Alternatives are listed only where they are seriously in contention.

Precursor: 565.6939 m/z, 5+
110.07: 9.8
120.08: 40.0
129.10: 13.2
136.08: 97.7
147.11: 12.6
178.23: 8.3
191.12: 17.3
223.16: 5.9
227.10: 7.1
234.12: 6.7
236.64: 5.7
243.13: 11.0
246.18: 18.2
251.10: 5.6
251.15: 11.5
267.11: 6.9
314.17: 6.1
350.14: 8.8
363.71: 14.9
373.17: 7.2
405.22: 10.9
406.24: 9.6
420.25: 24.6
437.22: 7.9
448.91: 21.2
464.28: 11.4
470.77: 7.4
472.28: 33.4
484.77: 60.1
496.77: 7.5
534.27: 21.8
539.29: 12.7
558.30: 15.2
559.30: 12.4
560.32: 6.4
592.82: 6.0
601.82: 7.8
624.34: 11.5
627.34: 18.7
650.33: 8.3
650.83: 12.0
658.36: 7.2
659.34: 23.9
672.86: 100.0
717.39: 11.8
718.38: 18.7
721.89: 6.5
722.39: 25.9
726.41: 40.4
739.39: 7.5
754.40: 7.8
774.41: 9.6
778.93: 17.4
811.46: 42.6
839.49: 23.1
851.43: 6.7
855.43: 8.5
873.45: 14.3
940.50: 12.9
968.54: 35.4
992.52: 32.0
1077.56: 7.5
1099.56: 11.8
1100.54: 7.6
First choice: GRHLYVLEFSDYPGIHEPLEPEVK 99%
Mods: none
Formula: C131H194N32O38
Theoretical neutral mass: 2823.4232 Da
Error: +3.5 ppm
Intensity explained: 78%
Bonds covered: 16 of 23
Neutral mass: 2823.433 Da
Stretches of unproven order: G1-L4, G14-I15, P18-E20, P21-E22
Peaks accounted for:
110.07: 9.8 <imm. H>
120.08: 40.0 <imm. F>
129.10: 13.2 <y(1)-18>
136.08: 97.7 <imm. Y>
147.11: 12.6 <y(1)>
178.23: 8.3 <?>
191.12: 17.3 <?>
223.16: 5.9 <int(HL-28)>
227.10: 7.1 <int(EP)>
234.12: 6.7 <?>
236.64: 5.7 <y(4)^2>
243.13: 11.0 <int(LE)>
246.18: 18.2 <y(2)>
251.10: 5.6 <?>
251.15: 11.5 <int(HL)>
267.11: 6.9 <int(HE)>
314.17: 6.1 <b(5)^2>
350.14: 8.8 <int(FSD)>
363.71: 14.9 <b(6)^2>
373.17: 7.2 <?>
405.22: 10.9 <int(PGIH)>
406.24: 9.6 <y(7)^2>
420.25: 24.6 <b(7)^2>
437.22: 7.9 <?>
448.91: 21.2 <y(12)^3>
464.28: 11.4 <b(4)>
470.77: 7.4 <?>
472.28: 33.4 <y(4)>
484.77: 60.1 <b(8)^2>
496.77: 7.5 <?>
534.27: 21.8 <int(PGIHE)>
539.29: 12.7 <y(9)^2>
558.30: 15.2 <b(9)^2>
559.30: 12.4 <?>
560.32: 6.4 <?>
592.82: 6.0 <b(10)-18^2>
601.82: 7.8 <b(10)^2>
624.34: 11.5 <y(11)^2>
627.34: 18.7 <b(5)>
650.33: 8.3 <b(11)-18^2>
650.83: 12.0 <b(11)-18^2 13C>
658.36: 7.2 <?>
659.34: 23.9 <b(11)^2>
672.86: 100.0 <y(12)^2>
717.39: 11.8 <?>
718.38: 18.7 <?>
721.89: 6.5 <?>
722.39: 25.9 <?>
726.41: 40.4 <b(6)>
739.39: 7.5 <?>
754.40: 7.8 <y(13)^2>
774.41: 9.6 <?>
778.93: 17.4 <?>
811.46: 42.6 <y(7)>
839.49: 23.1 <b(7)>
851.43: 6.7 <?>
855.43: 8.5 <y(15)^2>
873.45: 14.3 <?>
940.50: 12.9 <y(8)>
968.54: 35.4 <b(8)>
992.52: 32.0 <?>
1077.56: 7.5 <y(9)>
1099.56: 11.8 <y(19)^2>
1100.54: 7.6 <?>

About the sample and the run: Enzymatic digestion was performed using trypsin. Acquisition: HCD on Orbitrap Fusion Lumos.